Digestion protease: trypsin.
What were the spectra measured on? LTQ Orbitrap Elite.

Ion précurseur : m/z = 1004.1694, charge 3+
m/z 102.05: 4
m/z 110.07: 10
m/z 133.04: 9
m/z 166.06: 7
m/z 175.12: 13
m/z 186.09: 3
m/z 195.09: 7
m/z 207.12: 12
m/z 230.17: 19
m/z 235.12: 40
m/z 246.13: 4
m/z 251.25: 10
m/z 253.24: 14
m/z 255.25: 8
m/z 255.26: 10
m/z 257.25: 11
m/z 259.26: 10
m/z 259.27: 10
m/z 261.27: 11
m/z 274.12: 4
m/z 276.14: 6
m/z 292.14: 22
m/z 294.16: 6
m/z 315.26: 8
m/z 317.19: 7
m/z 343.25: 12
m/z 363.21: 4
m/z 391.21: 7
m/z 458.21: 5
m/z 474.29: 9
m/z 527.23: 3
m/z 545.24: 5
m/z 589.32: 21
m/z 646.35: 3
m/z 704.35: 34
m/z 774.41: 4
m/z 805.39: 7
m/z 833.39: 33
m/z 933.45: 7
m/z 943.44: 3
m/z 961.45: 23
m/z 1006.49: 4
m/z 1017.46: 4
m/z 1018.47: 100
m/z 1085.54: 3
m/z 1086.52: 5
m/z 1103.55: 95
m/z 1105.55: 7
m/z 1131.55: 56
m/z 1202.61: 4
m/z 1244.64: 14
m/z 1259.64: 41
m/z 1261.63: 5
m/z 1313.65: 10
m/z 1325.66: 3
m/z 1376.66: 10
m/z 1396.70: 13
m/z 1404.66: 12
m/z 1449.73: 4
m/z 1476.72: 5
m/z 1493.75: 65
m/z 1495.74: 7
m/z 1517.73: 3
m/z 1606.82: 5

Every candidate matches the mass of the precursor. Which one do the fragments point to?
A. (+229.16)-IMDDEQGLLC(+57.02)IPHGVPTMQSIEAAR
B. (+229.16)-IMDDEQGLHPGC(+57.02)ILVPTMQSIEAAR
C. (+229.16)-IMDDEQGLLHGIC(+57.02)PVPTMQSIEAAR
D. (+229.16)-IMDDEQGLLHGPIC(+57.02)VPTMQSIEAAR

Answer: A
Matched b and y ions: 22 for A, 15 for B, 16 for C and 16 for D.

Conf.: confident
Interpreted peaks: 102.05 Imm-E, 110.07 Imm-H, 133.04 Imm-C(cam), 175.12 y1, 186.09 int(QG), 195.09 int(HG), 207.12 int(PH-CO), 230.17 intact tag, 235.12 int(PH), 246.13 int(LC(+57.02)-CO), 274.12 int(LC(+57.02)), 292.14 int(PHG), 294.16 int(HGV), 315.26 a1, 317.19 y3, 343.25 b1, 391.21 int(PHGV), 458.21 int(PTMQ), 474.29 b2, 545.24 int(PTMQS), 589.32 b3, 646.35 y6, 704.35 b4, 774.41 y7, 805.39 a5, 833.39 b5, 933.45 a6, 943.44 b6-H2O, 961.45 b6, 1006.49 y9, 1018.47 b7, 1085.54 y10-H2O, 1086.52 y10-NH3, 1103.55 y10, 1131.55 b8, 1202.61 y11, 1244.64 b9, 1259.64 y12, 1376.66 a10, 1396.70 y13, 1404.66 b10, 1476.72 y14-NH3, 1493.75 y14, 1517.73 b11, 1606.82 y15